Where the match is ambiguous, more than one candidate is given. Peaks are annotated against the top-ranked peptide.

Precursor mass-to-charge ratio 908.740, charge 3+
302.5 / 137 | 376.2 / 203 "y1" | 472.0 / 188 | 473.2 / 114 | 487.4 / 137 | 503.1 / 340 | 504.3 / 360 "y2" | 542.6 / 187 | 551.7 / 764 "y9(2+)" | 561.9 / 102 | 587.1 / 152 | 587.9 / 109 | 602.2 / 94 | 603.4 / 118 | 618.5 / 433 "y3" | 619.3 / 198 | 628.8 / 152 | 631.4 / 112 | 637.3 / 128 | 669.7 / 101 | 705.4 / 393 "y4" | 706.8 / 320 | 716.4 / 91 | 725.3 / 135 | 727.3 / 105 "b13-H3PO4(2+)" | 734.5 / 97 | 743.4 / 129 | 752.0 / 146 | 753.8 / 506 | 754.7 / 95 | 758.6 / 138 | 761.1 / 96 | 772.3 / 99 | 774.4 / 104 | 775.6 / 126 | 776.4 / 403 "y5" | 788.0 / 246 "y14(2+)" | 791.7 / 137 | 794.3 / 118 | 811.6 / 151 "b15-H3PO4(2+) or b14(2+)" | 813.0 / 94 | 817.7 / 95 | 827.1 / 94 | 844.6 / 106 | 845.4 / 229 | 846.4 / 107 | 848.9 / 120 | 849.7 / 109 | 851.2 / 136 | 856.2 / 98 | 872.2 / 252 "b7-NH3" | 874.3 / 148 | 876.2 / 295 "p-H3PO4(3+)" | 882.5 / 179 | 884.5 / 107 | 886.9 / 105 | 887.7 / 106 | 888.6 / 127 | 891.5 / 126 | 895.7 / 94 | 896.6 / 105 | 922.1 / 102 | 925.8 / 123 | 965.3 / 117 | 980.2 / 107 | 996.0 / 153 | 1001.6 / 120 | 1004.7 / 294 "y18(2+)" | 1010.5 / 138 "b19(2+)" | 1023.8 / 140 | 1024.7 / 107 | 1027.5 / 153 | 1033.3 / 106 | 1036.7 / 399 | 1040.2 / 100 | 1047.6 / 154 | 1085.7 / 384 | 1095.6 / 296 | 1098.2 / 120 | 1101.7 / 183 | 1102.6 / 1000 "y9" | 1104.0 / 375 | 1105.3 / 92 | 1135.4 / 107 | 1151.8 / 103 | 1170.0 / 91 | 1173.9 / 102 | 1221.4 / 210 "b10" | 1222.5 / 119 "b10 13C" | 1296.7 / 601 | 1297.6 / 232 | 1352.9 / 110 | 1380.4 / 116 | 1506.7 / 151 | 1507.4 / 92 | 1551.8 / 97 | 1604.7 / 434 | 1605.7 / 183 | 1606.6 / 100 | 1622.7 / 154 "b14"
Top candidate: (+42.01)-MNDS(+79.97)FGDFNATQTAPTGAASNQK(+229.16)
Confidence: 80%
Not ruled out: (+42.01)-MNDSFGDFNAT(+79.97)QTAPTGAASNQK(+229.16) 5%
Too few site-determining ions to place the modification firmly.

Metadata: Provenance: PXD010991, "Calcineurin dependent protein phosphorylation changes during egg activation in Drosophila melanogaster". The biological material was derived from Drosophila melanogaster. The enzyme used for digestion was trypsin. Instrument of acquisition: Orbitrap Fusion. Fragment m/z values are accurate only to about 0.5.